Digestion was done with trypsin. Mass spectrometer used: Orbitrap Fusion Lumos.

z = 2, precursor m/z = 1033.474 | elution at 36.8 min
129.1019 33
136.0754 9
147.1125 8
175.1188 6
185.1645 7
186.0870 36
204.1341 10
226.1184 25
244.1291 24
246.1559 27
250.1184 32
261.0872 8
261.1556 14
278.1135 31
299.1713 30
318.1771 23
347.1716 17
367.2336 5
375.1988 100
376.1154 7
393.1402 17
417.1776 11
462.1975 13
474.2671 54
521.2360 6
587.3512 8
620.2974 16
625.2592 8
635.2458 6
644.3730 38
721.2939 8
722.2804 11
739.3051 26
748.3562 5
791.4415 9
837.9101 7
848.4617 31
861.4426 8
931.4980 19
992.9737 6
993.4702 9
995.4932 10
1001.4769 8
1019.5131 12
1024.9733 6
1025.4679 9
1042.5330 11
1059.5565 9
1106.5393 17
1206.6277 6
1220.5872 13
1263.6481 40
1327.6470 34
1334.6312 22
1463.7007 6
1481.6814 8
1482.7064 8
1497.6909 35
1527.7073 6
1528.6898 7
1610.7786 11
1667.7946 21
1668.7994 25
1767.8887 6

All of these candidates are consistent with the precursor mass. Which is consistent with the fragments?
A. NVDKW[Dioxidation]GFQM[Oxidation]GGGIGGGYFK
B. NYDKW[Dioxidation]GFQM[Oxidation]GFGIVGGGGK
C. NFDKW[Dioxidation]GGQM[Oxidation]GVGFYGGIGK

It's B: NYDKW[Dioxidation]GFQM[Oxidation]GFGIVGGGGK.

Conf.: fairly confident, 90%
Ions assigned: 375.1988 = y(5), 474.2671 = y(6), 1263.6481 = y(14)-CH4SO, 644.3730 = y(8), 1327.6470 = y(14), 129.1019 = y(1)-H2O, 250.1184 = a(2), 848.4617 = y(10), 278.1135 = b(2), 739.3051 = b(5), 244.1291 = y(3)-NH3, 318.1771 = y(4), 931.4980 = y(11)-CH4SO, 1106.5393 = y(12)-NH3, 393.1402 = b(3), 347.1716 = int KW[Dioxidation], 261.1556 = y(3), 462.1975 = int DKW[Dioxidation], 722.2804 = b(5)-NH3, 995.4932 = y(11), 204.1341 = y(2), 136.0754 = imm(Y), 791.4415 = y(9), 1059.5565 = y(12)-CH4SO, 625.2592 = int YDKW[Dioxidation], 261.0872 = b(2)-NH3, 147.1125 = y(1), 587.3512 = y(7), 721.2939 = b(5)-H2O, 1001.4769 = precursor-CH4SO++, 376.1154 = b(3)-NH3, 1528.6898 = y(15)-NH3, 1206.6277 = y(13)-CH4SO, 521.2360 = b(4)